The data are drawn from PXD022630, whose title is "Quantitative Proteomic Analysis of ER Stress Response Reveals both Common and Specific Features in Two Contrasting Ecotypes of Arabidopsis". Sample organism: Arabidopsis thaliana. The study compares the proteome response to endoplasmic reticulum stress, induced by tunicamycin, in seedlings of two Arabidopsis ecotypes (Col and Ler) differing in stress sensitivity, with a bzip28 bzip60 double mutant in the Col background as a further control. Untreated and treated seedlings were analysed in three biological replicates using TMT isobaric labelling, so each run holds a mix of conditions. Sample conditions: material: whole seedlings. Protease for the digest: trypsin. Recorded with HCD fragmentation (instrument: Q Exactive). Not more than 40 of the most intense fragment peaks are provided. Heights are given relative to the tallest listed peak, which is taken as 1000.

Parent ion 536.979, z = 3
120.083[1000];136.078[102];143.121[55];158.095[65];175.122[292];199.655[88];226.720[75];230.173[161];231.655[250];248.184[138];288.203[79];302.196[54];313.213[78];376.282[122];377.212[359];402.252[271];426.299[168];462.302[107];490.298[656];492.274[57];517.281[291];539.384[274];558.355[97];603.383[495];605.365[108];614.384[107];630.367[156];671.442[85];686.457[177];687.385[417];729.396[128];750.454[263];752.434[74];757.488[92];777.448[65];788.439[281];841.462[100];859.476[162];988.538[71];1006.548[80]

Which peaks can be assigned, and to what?
175.122  y1
402.252  y3
517.281  y4
630.367  y5
687.385  y6
788.439  y7
859.476  y8
1006.548  y9
377.212  b1
490.298  b2
603.383  b3
750.454  b4
158.095  y1-NH3
841.462  y8-H2O
988.538  y9-H2O
426.299  b2-CH4SO
539.384  b3-CH4SO
686.457  b4-CH4SO
757.488  b5-CH4SO
462.302  a2
120.083  F immonium
230.173  whole tag

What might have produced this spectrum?
* [+229.1629]-M[+15.9949]ILFATGLDNIR - very high